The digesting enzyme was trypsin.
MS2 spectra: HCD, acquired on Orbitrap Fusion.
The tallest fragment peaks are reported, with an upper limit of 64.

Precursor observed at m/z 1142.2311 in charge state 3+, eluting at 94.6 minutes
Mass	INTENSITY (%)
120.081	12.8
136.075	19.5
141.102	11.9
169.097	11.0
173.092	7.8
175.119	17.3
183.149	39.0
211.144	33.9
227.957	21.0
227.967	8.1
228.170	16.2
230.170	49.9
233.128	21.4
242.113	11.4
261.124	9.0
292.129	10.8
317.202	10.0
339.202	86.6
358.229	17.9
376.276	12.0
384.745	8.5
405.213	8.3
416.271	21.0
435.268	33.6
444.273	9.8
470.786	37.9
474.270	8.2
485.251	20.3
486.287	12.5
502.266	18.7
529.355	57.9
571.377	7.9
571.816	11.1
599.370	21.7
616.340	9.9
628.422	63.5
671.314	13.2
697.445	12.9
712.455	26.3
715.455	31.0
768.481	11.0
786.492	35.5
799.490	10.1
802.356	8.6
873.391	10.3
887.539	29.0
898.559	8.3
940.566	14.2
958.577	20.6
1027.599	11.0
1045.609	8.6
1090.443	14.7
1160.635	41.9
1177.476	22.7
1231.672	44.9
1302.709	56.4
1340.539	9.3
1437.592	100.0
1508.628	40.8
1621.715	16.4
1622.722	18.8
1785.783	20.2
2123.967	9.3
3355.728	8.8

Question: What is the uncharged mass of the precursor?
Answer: Applying (m/z − 1.00728) × 3 yields 3423.671 Da.

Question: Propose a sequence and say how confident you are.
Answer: [+229.1629]-SVIVSATASDAAPLQYLAPYSGC[+57.0215]AMGEYFR [confident, 99%]

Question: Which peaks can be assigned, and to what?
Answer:
175.119 y1
485.251 y3
671.314 y5
802.356 y6
873.391 y7
1090.443 y9
1177.476 y10
1340.539 y11
1437.592 y12
1508.628 y13
1621.715 y14
317.202 b1
416.271 b2
529.355 b3
628.422 b4
715.455 b5
786.492 b6
887.539 b7
958.577 b8
1045.609 b9
1160.635 b10
1231.672 b11
1302.709 b12
697.445 b5-H2O
768.481 b6-H2O
940.566 b8-H2O
1027.599 b9-H2O
141.102 internal-AP-CO
169.097 internal-AP
173.092 internal-AT
183.149 internal-PL-CO
211.144 internal-PL
233.128 internal-PY-CO
261.124 internal-PY
292.129 internal-QY
339.202 internal-PLQ
405.213 internal-LQY
502.266 internal-PLQY
120.081 imm F
136.075 imm Y
230.170 tag ion
1622.722 y14 M+1

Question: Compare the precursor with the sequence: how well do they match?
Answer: Against the calculated m/z of 1142.2300, the error is +1.0 ppm.

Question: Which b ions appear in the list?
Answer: b1, b2, b3, b4, b5, b6, b7, b8, b9, b10, b11 and b12.